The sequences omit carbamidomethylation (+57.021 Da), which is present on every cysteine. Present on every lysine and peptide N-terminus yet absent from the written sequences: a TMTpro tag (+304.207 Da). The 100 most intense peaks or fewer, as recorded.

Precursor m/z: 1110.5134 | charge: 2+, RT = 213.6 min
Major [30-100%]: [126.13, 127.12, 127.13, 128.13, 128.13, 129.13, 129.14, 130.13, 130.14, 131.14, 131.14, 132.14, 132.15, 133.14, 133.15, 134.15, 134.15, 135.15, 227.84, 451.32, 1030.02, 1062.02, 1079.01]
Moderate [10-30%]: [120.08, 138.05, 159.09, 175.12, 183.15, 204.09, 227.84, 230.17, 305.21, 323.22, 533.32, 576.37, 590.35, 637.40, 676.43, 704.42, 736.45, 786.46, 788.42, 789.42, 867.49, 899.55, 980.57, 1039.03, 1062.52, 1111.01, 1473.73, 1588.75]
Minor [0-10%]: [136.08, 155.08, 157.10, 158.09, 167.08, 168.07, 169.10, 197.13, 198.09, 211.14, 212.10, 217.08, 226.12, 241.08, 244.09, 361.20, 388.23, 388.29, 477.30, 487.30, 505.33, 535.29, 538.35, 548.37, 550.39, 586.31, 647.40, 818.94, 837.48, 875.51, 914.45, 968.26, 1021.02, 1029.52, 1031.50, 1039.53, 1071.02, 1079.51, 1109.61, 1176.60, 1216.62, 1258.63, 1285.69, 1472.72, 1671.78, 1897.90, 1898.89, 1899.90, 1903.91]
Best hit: M[Oxidation]T[Phospho]DQEAIQDLWQWR [0.90]
Modifications: oxidation on M1 and phosphorylation on T2 | Share of listed intensity explained: 62% | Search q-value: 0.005 | Order not fixed by the main ion series: M1-D3, Q4-I7, Q8-D9, L10-Q12
Identified fragments:
* 175.12 = y1 +R
* 361.20 = y2 +W
* 788.42 = y5 +LWQ
* 1031.50 = y7 +QD
* 1472.72 = y11
* 158.09 = y1-NH3
* 535.29 = b2-H3PO4
* 159.09 = Imm-W
* 305.21 = whole tag
* 126.13 = reporter ion
* 127.12 = reporter ion
* 127.13 = reporter ion
* 128.13 = reporter ion
* 128.13 = reporter ion
* 129.13 = reporter ion
* 129.14 = reporter ion
* 130.13 = reporter ion
* 130.14 = reporter ion
* 131.14 = reporter ion
* 131.14 = reporter ion
* 132.14 = reporter ion
* 132.15 = reporter ion
* 133.14 = reporter ion
* 133.15 = reporter ion
* 134.15 = reporter ion
* 134.15 = reporter ion
* 135.15 = reporter ion
* 789.42 = y5 13C
* 1473.73 = y11 13C

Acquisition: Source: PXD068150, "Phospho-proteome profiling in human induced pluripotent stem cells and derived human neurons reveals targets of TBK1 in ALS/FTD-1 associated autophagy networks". The sample originates from Homo sapiens. Conditions of this sample: method: TMTpro 18-plex, Orbitrap HCD MS2. Peptides were generated by digestion with trypsin. Fragmentation = HCD.